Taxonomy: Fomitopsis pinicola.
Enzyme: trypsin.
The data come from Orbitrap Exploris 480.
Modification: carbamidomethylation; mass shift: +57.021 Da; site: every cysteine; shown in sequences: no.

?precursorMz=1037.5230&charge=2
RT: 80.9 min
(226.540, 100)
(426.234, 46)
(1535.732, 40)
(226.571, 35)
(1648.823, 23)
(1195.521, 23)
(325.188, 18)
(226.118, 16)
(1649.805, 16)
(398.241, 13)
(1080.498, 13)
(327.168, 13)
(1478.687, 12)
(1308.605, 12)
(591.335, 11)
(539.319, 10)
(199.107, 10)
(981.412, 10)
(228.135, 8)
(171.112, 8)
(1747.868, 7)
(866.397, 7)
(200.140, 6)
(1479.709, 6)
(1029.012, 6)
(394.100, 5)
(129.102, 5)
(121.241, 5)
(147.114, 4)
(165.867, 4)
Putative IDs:
#1 TPQVIGGLLDVDCDETTIK 99%
PTMs: only the fixed ones | Chemical formula: C88H148N22O33S | Monoisotopic mass: 2073.0300 Da | Intensity explained: 65% | Bond coverage: 12 of 18 | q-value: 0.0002 | Residues whose order the peaks leave open: T1-P2, G7-L8, C13-D14, E15-I18
Explained peaks: {"426.234": "b4", "1535.732": "y14", "1648.823": "y15", "1195.521": "y10", "325.188": "int. PQV", "226.118": "int. PQ", "398.241": "a4", "1080.498": "y9", "327.168": "b3", "1478.687": "y13", "1308.605": "y11", "591.335": "y5", "539.319": "b5", "199.107": "b2", "981.412": "y8", "228.135": "int. QV", "171.112": "a2", "1747.868": "y16", "866.397": "y7", "200.140": "int. QV-CO", "1029.012": "precursor-NH3 2+", "129.102": "y1-H2O", "147.114": "y1"}